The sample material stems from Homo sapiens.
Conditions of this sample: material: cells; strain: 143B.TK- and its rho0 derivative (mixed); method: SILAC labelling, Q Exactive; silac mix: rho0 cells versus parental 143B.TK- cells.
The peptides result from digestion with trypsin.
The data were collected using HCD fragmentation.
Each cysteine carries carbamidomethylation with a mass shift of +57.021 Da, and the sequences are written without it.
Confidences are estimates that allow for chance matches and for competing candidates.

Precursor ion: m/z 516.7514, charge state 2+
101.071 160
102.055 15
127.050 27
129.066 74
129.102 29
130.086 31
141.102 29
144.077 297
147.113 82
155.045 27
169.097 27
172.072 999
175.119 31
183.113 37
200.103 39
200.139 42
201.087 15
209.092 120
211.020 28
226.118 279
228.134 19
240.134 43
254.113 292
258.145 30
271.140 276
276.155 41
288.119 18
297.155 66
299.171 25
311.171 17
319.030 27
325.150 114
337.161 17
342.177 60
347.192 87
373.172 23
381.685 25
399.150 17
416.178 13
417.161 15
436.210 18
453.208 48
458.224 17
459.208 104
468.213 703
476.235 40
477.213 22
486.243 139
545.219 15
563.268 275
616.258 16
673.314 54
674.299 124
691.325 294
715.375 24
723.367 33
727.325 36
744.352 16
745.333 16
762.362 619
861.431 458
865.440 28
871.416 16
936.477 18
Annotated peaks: 147.113 [y1]; 276.155 [y2]; 347.192 [y3]; 476.235 [y4]; 563.268 [y5]; 691.325 [y6]; 762.362 [y7]; 381.685 [y7++]; 861.431 [y8]; 172.072 [b1]; 271.140 [b2]; 342.177 [b3]; 129.102 [y1-H2O]; 130.086 [y1-NH3]; 258.145 [y2-H2O]; 458.224 [y4-H2O]; 459.208 [y4-NH3]; 673.314 [y6-H2O]; 674.299 [y6-NH3]; 337.161 [y6-H2O++]; 744.352 [y7-H2O]; 745.333 [y7-NH3]; 373.172 [y7-NH3++]; 254.113 [b2-NH3]; 325.150 [b3-NH3]; 453.208 [b4-NH3]; 144.077 [a1]; 200.103 [internal AQ]; 201.087 [internal EA]; 288.119 [internal SEA]; 299.171 [internal VAQ]; 416.178 [internal AQSE]; 417.161 [internal SEAE]; 101.071 [imm. Q]; 102.055 [imm. E]
ID: [Carbamyl]-QVAQSEAEK
Match confidence: near certain
Alternative assignments: n/a
PTMs: carbamylation on the N-terminus
Chemical formula: C41H69N13O18
Calculated mass: 1031.4884 Da
Cleavages seen: 8 of 8
Protein: Zinc finger CCCH domain-containing protein 15 (ZC3H15, Q8WU90)
Protein positions: 59-67
Species: Homo sapiens
Observed mass: 1031.488 Da
Residues whose order the peaks leave open: none